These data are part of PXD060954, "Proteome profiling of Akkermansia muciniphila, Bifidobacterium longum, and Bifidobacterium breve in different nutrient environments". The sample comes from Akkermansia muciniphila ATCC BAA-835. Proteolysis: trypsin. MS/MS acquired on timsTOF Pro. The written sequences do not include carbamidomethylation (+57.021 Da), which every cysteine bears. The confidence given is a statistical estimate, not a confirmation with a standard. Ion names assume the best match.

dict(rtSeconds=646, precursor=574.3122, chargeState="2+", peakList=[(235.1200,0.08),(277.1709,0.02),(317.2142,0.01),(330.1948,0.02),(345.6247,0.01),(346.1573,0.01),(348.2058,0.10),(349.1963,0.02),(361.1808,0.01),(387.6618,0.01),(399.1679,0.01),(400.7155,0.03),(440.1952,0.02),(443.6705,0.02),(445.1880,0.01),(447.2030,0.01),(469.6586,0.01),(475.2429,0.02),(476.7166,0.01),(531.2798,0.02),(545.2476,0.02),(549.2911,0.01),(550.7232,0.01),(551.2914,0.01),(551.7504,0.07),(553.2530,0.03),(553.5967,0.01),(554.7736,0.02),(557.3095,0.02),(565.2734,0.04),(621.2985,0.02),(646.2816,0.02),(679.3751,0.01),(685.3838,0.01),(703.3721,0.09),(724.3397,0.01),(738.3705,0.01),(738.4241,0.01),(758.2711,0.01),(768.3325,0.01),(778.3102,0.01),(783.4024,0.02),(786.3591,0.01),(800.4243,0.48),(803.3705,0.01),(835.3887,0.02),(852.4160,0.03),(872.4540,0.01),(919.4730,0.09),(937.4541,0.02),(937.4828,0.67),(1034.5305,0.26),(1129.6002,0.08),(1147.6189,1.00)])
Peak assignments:
ion	m/z
y6	703.37
y7	800.42
y7(2+)	400.72
y8	937.48
y9	1034.53
b3	348.21
b8	872.45
y7-NH3	783.40
y8-H2O	919.47
b3-H2O	330.19
prec	1147.62
internal-PH	235.12
Top candidate: IPHPENALTR [secure]
Formula: C50H82N16O15; Calculated monoisotopic mass: 1146.6146 Da; Mass error: -4.1 ppm; Explained intensity: 79%; Backbone bonds with an ion: 5 of 9; Protein's organism: Akkermansia muciniphila; Observed mass: 1146.610 Da; Residues the ladder does not order: E5-L8, T9-R10